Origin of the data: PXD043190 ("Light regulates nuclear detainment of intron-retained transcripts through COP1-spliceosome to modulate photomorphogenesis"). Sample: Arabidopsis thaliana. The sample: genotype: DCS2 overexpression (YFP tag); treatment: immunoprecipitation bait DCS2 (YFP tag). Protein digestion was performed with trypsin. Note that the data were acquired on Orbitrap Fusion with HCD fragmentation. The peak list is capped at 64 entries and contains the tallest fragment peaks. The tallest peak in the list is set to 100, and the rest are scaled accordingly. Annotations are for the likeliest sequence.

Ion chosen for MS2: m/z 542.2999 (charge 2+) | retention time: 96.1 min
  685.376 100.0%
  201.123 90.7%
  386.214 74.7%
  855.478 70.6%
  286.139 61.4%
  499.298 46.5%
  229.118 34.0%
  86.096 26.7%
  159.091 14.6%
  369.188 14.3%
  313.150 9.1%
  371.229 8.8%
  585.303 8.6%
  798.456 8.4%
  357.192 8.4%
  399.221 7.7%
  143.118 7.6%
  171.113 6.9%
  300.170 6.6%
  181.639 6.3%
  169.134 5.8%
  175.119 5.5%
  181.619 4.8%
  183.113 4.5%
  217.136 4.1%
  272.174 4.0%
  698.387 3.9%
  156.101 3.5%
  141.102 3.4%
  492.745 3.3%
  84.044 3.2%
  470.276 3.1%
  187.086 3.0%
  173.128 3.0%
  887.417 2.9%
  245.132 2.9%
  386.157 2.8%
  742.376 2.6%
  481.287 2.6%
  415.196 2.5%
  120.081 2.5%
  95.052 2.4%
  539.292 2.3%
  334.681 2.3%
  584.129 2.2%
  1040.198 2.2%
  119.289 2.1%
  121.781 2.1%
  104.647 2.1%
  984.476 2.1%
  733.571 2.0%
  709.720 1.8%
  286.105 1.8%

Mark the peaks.
y1+ +R at 175.119; y4+ +PGG at 386.214; y5+ +L at 499.298; y6+ +W at 685.376; y7+ +L at 798.456; y8+ +G at 855.478; b2+ +DI at 229.118; b3+ +G at 286.139; b4+ +L at 399.221; b5+ +W at 585.303; b6+ +L at 698.387; y4-NH3+ at 369.188; y6-NH3++ at 334.681; a2+ at 201.123; a4+ at 371.229; int(IG-CO) at 143.118; int(IG) at 171.113; int(LW-CO) at 272.174; int(LW) at 300.170; int(GLW) at 357.192; int(IGLW) at 470.276; imm(L/I) at 86.096; imm(W) at 159.091

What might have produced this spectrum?
DIGLWLPGGR, secure

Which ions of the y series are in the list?
y1, y4, y5, y6, y7 and y8.

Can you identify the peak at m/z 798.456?
What appears at m/z 798.456 is y7+, namely the last 7 residues (LWLPGGR), charge 1+.

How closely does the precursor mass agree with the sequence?
The expected m/z is 542.3009, making the error -1.9 ppm.